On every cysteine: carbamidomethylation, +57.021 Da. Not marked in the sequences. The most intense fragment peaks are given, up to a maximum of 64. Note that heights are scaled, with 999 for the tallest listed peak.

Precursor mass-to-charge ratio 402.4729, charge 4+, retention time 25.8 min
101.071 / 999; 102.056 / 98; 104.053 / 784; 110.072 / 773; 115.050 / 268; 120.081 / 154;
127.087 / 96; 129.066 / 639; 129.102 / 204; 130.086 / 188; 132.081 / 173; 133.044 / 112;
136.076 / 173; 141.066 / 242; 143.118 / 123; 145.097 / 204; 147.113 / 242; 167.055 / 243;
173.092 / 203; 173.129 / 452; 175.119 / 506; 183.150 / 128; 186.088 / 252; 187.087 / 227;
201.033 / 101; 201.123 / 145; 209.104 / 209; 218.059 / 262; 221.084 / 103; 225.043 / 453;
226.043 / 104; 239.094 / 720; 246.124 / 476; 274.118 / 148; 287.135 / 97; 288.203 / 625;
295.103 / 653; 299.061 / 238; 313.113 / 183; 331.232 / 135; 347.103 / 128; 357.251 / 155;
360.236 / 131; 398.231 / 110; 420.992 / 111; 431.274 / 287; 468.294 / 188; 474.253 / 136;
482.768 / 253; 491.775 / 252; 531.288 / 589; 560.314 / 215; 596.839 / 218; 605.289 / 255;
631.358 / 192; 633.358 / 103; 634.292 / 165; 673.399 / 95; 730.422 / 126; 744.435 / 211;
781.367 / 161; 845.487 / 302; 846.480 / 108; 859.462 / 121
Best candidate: GAGGATPLHTALEAGKR
How sure: very strong
Modified residues: none
Cleavages seen: 11 of 16
Protein match: Flagellar associated protein (CHLRE_14g614850v5, A0A2K3CXH6)
Position in protein: 102-118
Neutral mass: 1605.862 Da
Assignments:
101.071 / 999 [a2]; 102.056 / 98 [immonium E]; 104.053 / 784 [?]; 110.072 / 773 [immonium H]; 115.050 / 268 [?]; 120.081 / 154 [?];
127.087 / 96 [?]; 129.066 / 639 [b2]; 129.102 / 204 [?]; 130.086 / 188 [?]; 132.081 / 173 [?]; 133.044 / 112 [?];
136.076 / 173 [?]; 141.066 / 242 [?]; 143.118 / 123 [?]; 145.097 / 204 [?]; 147.113 / 242 [?]; 167.055 / 243 [?];
173.092 / 203 [?]; 173.129 / 452 [?]; 175.119 / 506 [y1]; 183.150 / 128 [?]; 186.088 / 252 [b3]; 187.087 / 227 [?];
201.033 / 101 [?]; 201.123 / 145 [?]; 209.104 / 209 [?]; 218.059 / 262 [?]; 221.084 / 103 [?]; 225.043 / 453 [?];
226.043 / 104 [?]; 239.094 / 720 [?]; 246.124 / 476 [?]; 274.118 / 148 [?]; 287.135 / 97 [GGAT internal]; 288.203 / 625 [?];
295.103 / 653 [?]; 299.061 / 238 [?]; 313.113 / 183 [?]; 331.232 / 135 [?]; 347.103 / 128 [?]; 357.251 / 155 [?];
360.236 / 131 [y3]; 398.231 / 110 [y11(3+)]; 420.992 / 111 [?]; 431.274 / 287 [y4]; 468.294 / 188 [?]; 474.253 / 136 [?];
482.768 / 253 [y9-18(2+)]; 491.775 / 252 [y9(2+)]; 531.288 / 589 [?]; 560.314 / 215 [y5]; 596.839 / 218 [y11(2+)]; 605.289 / 255 [?];
631.358 / 192 [?]; 633.358 / 103 [?]; 634.292 / 165 [?]; 673.399 / 95 [y6]; 730.422 / 126 [?]; 744.435 / 211 [y7];
781.367 / 161 [?]; 845.487 / 302 [y8]; 846.480 / 108 [?]; 859.462 / 121 [?]
Probable co-eluting peptide: MGCEVYHALK, charge 3, m/z 403.19; its peaks: y1 147.113, y3 331.232, y4 468.294, y5 631.358, y6 730.422

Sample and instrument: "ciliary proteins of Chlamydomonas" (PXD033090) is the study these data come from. The sample under study is from Chlamydomonas reinhardtii. The sample: strain: 21gr (CC-1690, mt+); genotype: wild type; material: cilia. Digested with trypsin. Instrument = Q Exactive HF; fragmentation = HCD.